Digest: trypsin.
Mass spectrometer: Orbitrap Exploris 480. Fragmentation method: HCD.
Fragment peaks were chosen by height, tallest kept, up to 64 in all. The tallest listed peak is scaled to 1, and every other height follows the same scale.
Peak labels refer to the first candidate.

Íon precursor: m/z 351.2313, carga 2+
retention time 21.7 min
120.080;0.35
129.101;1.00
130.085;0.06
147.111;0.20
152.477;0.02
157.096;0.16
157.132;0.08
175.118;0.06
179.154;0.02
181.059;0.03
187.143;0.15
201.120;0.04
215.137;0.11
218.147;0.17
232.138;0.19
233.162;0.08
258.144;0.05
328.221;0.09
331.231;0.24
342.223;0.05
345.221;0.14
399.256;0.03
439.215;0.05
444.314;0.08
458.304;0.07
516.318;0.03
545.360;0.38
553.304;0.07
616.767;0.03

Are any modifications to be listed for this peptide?
No, none.

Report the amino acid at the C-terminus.
Lysine, K.

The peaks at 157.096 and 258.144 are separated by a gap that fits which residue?
The distance between the peaks is 101.048, which fits the residue mass of threonine (T), 101.048.

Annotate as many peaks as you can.
147.11,y(1) +K
218.15,y(2) +A
331.23,y(3) +L
444.31,y(4) +I
545.36,y(5) +T
157.10,b(2) +GV
258.14,b(3) +T
130.09,y(1)-NH3
201.12,y(2)-NH3
129.10,a(2)
342.22,precursor-H2O++
187.14,int(TI-CO)
215.14,int(TI)
328.22,int(TIL)
399.26,int(TILA)

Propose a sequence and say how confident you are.
GVTILAK
Confidence: 98%

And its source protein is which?
Protocadherin Fat 3 (FAT3, Q8TDW7), residues 2155 to 2161.